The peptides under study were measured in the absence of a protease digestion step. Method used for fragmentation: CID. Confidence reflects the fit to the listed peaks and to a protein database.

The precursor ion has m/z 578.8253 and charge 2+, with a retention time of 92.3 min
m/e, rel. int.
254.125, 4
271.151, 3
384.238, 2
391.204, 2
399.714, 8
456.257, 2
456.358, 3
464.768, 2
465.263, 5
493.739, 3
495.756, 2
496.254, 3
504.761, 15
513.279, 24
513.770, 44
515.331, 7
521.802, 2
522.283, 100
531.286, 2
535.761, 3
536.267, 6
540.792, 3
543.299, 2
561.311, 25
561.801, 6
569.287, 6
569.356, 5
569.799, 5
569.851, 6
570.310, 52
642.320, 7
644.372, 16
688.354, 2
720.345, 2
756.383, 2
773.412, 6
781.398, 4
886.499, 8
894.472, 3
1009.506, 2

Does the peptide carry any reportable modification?
No reportable modification.

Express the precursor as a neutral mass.
The calculation (m/z − 1.00728) × 2 returns 1155.636 Da.

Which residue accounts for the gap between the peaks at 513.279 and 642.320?
Subtraction gives 129.041, which matches the residue mass of glutamate (E) (129.043).

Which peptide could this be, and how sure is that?
NRIEERLNL, very high, 99%

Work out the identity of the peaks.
{"254.125": "b2-NH3", "271.151": "b2", "384.238": "b3", "391.204": "b6-NH3 2+", "399.714": "b6 2+", "456.257": "b7 2+", "496.254": "b4-NH3", "504.761": "b8-NH3 2+", "513.279": "b4", "515.331": "y4", "521.802": "y8 2+", "570.310": "precursor-NH3 2+", "642.320": "b5", "644.372": "y5", "756.383": "y6-NH3", "773.412": "y6", "781.398": "b6-NH3", "886.499": "y7", "894.472": "b7-NH3"}

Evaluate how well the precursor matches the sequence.
Calc. m/z 578.8253, error 0.0 ppm.

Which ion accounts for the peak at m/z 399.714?
You are looking at b6 2+ at m/z 399.714, which corresponds to the first 6 residues (NRIEER), charge 2+.

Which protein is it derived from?
DNA mismatch repair protein Msh2 (MSH2, P43246), residues 354 to 362.